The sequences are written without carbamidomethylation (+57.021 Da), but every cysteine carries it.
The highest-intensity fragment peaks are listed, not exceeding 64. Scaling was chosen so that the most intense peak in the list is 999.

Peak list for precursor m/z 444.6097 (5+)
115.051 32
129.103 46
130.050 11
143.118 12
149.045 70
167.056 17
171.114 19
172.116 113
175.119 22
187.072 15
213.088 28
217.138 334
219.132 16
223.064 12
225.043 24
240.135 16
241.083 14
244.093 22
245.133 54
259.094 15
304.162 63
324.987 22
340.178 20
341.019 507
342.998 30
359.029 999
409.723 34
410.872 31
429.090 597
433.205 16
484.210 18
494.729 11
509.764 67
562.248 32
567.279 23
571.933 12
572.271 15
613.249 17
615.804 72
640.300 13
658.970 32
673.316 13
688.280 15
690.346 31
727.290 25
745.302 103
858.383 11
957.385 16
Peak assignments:
  175.119 y1 +R
  304.162 y2 +E
  433.205 y3 +E
  562.248 y4 +E
  690.346 y5 +K
  409.723 y6(2+) +K
  509.764 y8(2+) +AQ[Deamidated]
  340.178 y8(3+)
  567.279 y9(2+) +D
  615.804 y10(2+) +P
  410.872 y10(3+)
  673.316 y11(2+) +D
  658.970 y17(3+)
  245.133 b2 +ML
  217.138 a2
  244.093 int(GGE)
Candidate: MLGGEEEKDPDAQ[Deamidated]KKEEER (confident)
Elemental formula: C90H147N25O38S; Calculated mass: 2218.0060 Da; Bonds covered: 11 of 18; Measured neutral mass: 2218.012 Da

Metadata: Sample: Homo sapiens. The protease used was trypsin. Ions fragmented via HCD.